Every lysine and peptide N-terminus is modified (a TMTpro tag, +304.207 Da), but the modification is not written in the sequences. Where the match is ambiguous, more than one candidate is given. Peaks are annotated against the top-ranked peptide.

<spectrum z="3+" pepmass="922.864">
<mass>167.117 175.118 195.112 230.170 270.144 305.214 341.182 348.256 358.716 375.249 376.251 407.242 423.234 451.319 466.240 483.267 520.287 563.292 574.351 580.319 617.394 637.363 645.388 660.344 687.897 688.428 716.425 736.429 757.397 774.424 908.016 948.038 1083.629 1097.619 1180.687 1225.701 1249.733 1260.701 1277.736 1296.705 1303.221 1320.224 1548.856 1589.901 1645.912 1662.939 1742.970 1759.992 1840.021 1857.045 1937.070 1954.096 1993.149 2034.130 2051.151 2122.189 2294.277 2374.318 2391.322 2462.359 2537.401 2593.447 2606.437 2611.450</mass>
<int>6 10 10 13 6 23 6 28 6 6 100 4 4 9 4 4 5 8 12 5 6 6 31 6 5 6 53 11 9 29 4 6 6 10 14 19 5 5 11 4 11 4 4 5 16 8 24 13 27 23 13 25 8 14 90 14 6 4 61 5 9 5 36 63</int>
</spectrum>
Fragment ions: 175.118 is y1 | 483.267 is y4 | 580.319 is y5 | 774.424 is y7 | 1225.701 is y12 | 1662.939 is y16 | 1759.992 is y17 | 1857.045 is y18 | 1954.096 is y19 | 2051.151 is y20 | 2122.189 is y21 | 2294.277 is y23 | 2391.322 is y24 | 376.251 is b1 | 574.351 is b3 | 645.388 is b4 | 716.425 is b5 | 1993.149 is b18 | 466.240 is y4-NH3 | 563.292 is y5-NH3 | 660.344 is y6-NH3 | 757.397 is y7-NH3 | 1548.856 is y15-NH3 | 1645.912 is y16-NH3 | 1742.970 is y17-NH3 | 1840.021 is y18-NH3 | 1937.070 is y19-NH3 | 2034.130 is y20-NH3 | 348.256 is a1 | 617.394 is a4 | 688.428 is a5 | 167.117 is internal PP-CO | 195.112 is internal PP | 270.144 is internal PTA | 341.182 is internal PTAA | 305.214 is cleaved tag
Best match: APTAAPPPPPPSRPGVVVPPPPPNR
P(correct): 0.99
Other candidates: none in contention
Calculated mass: 2765.5665 Da
Intensity explained: 73%
Backbone bonds with an ion: 14 of 24
Source protein: Actin nucleation-promoting factor WASL (Wasl, Q91YD9)
Location: 314-338
Measured neutral mass: 2765.570 Da
Residues the ladder does not order: P10-R13, P14-V18, P22-N24

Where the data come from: The origin of the sample is Mus musculus. Sample details: strain: C57BL/6J; genotype: wild type; mixed in run: ages 6, 15, 24 and 30 months. Protein cleavage by trypsin. Run on Orbitrap Fusion Lumos.